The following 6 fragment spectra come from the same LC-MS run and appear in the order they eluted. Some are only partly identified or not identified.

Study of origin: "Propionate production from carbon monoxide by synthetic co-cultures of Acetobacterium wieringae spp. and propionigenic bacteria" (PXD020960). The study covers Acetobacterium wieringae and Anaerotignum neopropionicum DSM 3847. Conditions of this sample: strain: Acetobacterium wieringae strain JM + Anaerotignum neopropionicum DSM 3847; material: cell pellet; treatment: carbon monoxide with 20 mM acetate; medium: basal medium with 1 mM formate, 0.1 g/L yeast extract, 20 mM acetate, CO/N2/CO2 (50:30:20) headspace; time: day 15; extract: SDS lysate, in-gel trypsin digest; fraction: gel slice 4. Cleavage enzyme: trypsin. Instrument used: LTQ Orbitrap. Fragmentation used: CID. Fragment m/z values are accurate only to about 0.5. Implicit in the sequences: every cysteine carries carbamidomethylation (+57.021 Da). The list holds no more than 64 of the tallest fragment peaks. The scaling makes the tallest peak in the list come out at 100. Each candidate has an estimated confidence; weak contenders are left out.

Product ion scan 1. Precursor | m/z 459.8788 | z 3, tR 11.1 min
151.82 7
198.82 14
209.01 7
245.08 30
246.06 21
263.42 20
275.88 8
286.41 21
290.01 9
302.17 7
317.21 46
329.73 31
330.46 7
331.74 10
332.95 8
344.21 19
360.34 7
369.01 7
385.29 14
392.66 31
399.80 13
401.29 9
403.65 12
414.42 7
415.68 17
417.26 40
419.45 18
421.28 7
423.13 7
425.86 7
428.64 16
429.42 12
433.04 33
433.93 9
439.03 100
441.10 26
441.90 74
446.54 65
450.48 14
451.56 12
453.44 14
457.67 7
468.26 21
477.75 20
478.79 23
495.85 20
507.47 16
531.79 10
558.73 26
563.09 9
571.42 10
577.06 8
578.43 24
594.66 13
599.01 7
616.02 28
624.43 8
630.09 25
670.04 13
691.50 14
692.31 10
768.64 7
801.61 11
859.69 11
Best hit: M[Oxidation]DGKAPANMEAAR (98%)
PTMs: oxidation on M1 | Molecular formula: C54H92N18O20S2 | Calculated mass: 1376.6177 Da | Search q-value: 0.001 | From protein: Endo-1,4-beta-xylanase A (xynA1_1, A0A136WID8) | Location: 1400-1412 | Order taken from the database: D2-A7, A11-R13
Marked peaks:
* 317.21 = y3
* 446.54 = y4
* 691.50 = y6
* 616.02 = y12(2+)
* 344.21 = b7(2+)
* 401.29 = b8(2+)
* 421.28 = y8-H2O(2+)
* 245.08 = b2-H2O
* 302.17 = b3-H2O

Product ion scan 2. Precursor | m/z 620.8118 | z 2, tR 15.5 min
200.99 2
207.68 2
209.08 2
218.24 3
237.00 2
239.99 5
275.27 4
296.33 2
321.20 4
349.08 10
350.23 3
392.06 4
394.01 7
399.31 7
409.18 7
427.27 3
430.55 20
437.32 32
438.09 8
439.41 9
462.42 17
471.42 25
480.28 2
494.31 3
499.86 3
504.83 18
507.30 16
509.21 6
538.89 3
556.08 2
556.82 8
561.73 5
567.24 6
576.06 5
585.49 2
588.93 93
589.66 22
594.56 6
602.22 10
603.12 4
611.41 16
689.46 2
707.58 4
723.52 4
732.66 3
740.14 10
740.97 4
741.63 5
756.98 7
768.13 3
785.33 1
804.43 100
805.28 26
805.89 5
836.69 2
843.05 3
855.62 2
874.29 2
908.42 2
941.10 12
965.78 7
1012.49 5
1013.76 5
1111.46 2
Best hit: DIAHPINM[Oxidation]GTR (99%)
PTMs: oxidation on M8 | Molecular formula: C51H85N17O17S | Calculated mass: 1239.6030 Da | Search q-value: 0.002 | From protein: Putative septation protein SpoVG (spoVG, A0A1F2PNI1) | Location: 59-69 | Order taken from the database: D1-I2, I6-N7, G9-R11
Marked peaks:
* 480.28 = y4
* 707.58 = y6
* 804.43 = y7
* 471.42 = y8(2+)
* 1012.49 = y9
* 437.32 = b4
* 908.42 = b8
* 689.46 = y6-H2O
* 409.18 = a4
* 462.42 = y8-H2O(2+) or y4-H2O
* 805.28 = y7 isotope

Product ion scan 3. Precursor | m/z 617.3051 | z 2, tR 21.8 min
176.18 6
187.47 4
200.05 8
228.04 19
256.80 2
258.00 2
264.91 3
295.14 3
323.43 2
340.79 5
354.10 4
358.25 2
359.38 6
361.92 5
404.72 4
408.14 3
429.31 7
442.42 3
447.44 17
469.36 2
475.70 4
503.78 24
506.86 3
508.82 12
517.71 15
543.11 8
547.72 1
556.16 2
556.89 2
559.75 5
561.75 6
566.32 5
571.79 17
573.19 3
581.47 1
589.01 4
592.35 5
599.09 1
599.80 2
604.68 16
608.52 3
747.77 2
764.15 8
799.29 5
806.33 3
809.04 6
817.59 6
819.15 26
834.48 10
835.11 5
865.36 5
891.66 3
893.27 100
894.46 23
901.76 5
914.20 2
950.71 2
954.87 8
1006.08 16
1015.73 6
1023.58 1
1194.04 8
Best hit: LNIPGM[Oxidation]STCPK (80%) / something unlisted (20%)
Marked peaks:
* 592.35 = y5
* 893.27 = y8
* 447.44 = y8(2+)
* 503.78 = y9(2+)
* 228.04 = b2
* 200.05 = a2
* 894.46 = y8 isotope

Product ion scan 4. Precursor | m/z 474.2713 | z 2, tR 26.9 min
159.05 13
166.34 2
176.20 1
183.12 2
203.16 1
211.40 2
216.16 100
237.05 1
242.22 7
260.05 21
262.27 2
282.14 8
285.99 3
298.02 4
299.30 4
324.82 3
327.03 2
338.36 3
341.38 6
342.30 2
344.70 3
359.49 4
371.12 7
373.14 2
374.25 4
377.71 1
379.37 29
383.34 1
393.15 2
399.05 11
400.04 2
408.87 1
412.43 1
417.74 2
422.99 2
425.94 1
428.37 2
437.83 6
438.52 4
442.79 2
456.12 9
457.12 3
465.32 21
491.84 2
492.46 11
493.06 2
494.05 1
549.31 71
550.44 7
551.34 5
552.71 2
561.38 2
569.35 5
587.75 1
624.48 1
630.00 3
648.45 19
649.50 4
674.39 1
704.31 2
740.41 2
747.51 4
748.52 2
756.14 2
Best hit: LSVVGIGM[Oxidation]R (99%)
PTMs: oxidation on M8 | Molecular formula: C40H74N12O12S | Calculated mass: 946.5270 Da | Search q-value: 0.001 | Order taken from the database: L1-S2, G7-R9
Marked peaks:
* 379.37 = y3
* 492.46 = y4
* 549.31 = y5
* 648.45 = y6
* 324.82 = y6(2+)
* 747.51 = y7
* 399.05 = b4
* 456.12 = b5
* 569.35 = b6
* 183.12 = b2-H2O
* 282.14 = b3-H2O
* 465.32 = prec-H2O(2+)
* 400.04 = b4 isotope
* 457.12 = b5 isotope
* 550.44 = y5 isotope
* 649.50 = y6 isotope
* 748.52 = y7 isotope

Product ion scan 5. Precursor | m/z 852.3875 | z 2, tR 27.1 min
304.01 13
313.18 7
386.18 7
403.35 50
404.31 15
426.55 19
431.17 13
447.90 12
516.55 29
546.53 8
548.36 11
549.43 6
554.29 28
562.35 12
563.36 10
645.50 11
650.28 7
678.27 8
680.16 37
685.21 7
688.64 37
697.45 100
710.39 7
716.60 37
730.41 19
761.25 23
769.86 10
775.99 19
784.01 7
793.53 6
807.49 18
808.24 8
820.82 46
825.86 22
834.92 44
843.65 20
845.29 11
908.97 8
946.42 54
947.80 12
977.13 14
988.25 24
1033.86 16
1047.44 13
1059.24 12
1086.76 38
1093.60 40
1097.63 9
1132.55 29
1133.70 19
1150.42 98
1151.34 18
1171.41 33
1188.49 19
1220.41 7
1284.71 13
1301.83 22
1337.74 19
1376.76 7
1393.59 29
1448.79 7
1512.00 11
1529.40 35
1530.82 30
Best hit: FYDQGM[Oxidation]TEAEIVER (99%)
PTMs: oxidation on M6 | Molecular formula: C73H110N18O27S | Calculated mass: 1702.7509 Da | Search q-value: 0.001 | Order taken from the database: F1-Y2, D3-Q4, E13-R14
Marked peaks:
* 304.01 = y2
* 403.35 = y3
* 516.55 = y4
* 645.50 = y5
* 716.60 = y6
* 845.29 = y7
* 946.42 = y8
* 1093.60 = y9
* 1150.42 = y10
* 1393.59 = y12
* 697.45 = y12(2+)
* 554.29 = b4
* 988.25 = b8
* 1059.24 = b9
* 1188.49 = b10
* 1301.83 = b11
* 386.18 = y3-NH3
* 1132.55 = y10-H2O
* 1376.76 = y12-NH3
* 1171.41 = b10-NH3
* 1284.71 = b11-NH3
* 730.41 = a6
* 843.65 = prec-H2O(2+)
* 404.31 = y3 isotope
* 1133.70 = y10-H2O isotope
* 1151.34 = y10 isotope

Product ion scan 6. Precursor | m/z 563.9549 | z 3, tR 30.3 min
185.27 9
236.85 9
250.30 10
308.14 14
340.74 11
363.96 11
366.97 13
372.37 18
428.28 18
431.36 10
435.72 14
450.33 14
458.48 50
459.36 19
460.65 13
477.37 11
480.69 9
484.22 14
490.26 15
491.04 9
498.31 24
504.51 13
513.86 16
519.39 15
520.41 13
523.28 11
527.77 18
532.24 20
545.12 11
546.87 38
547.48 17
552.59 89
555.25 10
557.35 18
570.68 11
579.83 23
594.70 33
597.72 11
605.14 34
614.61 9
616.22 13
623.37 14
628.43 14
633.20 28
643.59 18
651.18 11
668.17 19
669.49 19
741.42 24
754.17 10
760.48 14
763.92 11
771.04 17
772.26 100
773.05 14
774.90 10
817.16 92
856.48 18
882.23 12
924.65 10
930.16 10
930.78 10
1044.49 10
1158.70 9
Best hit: LAGEIM[Oxidation]DALNNSGAAVK (90%)
PTMs: oxidation on M6 | Molecular formula: C70H120N20O26S | Calculated mass: 1688.8403 Da | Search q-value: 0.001 | From protein: Small ribosomal subunit protein uS7 (rpsG, A0A1F2PDK2) | Location: 120-136 | Order taken from the database: L1-A2, G3-I5, M6-A8, G13-V16
Marked peaks:
* 532.24 = y6
* 760.48 = y8
* 185.27 = b2
* 484.22 = b5
* 817.16 = b8
* 1044.49 = b10
* 1158.70 = b11
* 579.83 = b11(2+)
* 623.37 = b12(2+)
* 772.26 = b16(2+)
* 628.43 = y7-H2O
* 513.86 = b10-H2O(2+)
* 428.28 = y5-NH3 or y9-H2O(2+)